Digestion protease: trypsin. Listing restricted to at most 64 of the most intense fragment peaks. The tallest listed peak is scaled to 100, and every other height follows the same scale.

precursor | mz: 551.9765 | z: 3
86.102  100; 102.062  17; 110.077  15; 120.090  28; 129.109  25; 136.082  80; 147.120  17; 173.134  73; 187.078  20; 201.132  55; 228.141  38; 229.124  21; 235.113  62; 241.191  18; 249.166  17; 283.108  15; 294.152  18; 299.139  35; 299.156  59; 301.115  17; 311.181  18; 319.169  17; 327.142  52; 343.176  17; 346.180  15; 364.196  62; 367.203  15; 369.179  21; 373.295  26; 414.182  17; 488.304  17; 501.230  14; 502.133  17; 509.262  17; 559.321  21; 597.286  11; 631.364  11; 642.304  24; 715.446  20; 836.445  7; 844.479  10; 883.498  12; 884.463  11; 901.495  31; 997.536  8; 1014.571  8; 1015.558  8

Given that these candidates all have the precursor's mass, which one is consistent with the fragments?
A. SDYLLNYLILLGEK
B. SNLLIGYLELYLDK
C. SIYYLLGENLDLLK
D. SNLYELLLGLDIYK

The answer is C.

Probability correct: 0.99
Annotation:
a2: 173.134
int(GEN-H2O): 283.108
int(GEN): 301.115
b3-H2O: 346.180
b3: 364.196
y3: 373.295
y4: 488.304
y6: 715.446
y7: 844.479
y8-H2O: 883.498
y8-NH3: 884.463
y8: 901.495
y9-NH3: 997.536
y9: 1014.571
y9 isotope: 1015.558